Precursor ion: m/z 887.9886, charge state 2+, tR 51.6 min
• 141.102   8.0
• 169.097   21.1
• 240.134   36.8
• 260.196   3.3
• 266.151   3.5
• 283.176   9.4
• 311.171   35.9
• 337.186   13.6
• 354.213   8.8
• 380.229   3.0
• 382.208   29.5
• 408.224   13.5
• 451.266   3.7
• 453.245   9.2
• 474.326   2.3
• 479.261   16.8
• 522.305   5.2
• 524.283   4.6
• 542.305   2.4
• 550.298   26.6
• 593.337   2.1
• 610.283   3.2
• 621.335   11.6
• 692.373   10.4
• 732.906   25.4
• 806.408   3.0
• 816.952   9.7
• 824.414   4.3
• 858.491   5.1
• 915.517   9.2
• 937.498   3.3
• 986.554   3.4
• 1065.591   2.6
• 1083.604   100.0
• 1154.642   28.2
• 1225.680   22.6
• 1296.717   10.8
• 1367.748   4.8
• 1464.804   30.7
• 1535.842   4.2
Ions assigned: 260.20 (y2), 474.33 (y4), 858.49 (y8), 915.52 (y9), 986.55 (y10), 1083.60 (y11), 542.31 (y11++), 1154.64 (y12), 1225.68 (y13), 1296.72 (y14), 1367.75 (y15), 1464.80 (y16), 732.91 (y16++), 1535.84 (y17), 816.95 (y18++), 240.13 (b3), 311.17 (b4), 408.22 (b5), 479.26 (b6), 550.30 (b7), 621.34 (b8), 692.37 (b9), 1065.59 (y11-H2O), 283.18 (a4), 380.23 (a5), 451.27 (a6), 522.31 (a7), 593.34 (a8), 141.10 (int AP-CO), 169.10 (int AP), 266.15 (int PAP), 337.19 (int APAP), 382.21 (int PAAAA)
Leading candidate: AAPAPAAAAPAGPSAETILK [almost certain]
Formula: C79H131N21O25
Mass error: +0.1 ppm
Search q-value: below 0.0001
Residues the ladder does not order: P13-E16, T17-I18, L19-K20

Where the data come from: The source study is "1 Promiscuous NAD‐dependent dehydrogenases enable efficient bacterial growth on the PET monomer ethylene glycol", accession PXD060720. Source organism: Paracoccus denitrificans SD1. Sample conditions: material: cells. Proteins were digested with trypsin. Mass spectrometer: Orbitrap Exploris 480. Fragmentation method: HCD.